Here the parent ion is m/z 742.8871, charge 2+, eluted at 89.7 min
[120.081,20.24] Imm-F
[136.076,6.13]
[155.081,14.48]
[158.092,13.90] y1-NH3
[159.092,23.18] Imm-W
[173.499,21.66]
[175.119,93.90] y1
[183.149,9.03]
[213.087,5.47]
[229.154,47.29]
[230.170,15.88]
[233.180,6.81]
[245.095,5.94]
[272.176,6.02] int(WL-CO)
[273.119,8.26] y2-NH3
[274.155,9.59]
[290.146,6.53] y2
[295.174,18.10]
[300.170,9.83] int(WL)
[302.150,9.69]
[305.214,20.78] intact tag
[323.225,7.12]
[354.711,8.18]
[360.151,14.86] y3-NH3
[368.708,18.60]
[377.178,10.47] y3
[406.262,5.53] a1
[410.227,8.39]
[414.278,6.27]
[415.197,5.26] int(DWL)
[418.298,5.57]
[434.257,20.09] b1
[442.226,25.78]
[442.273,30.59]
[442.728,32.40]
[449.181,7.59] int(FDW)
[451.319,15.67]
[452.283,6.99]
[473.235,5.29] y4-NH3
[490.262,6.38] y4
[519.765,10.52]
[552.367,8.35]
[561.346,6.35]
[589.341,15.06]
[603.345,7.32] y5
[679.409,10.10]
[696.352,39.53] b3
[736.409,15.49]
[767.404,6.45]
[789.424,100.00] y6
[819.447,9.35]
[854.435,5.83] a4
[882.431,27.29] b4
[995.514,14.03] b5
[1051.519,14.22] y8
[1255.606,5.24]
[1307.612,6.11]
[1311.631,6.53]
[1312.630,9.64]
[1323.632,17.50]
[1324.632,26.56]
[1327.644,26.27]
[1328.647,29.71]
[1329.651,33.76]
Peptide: (tmtpro)-EFDWLISDR (almost certain, 99%)
Elemental formula: C62[13C]7H102N14[15N]2O20
Precursor mass error: -2.4 ppm
Explained intensity: 46%
Cleavages seen: 7 of 8
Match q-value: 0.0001

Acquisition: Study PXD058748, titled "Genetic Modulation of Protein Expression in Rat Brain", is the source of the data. Sampled organism(s): Rattus norvegicus. The sample: material: whole brain. The peptides result from digestion with trypsin. Fragmentation: HCD; instrument: Orbitrap Fusion.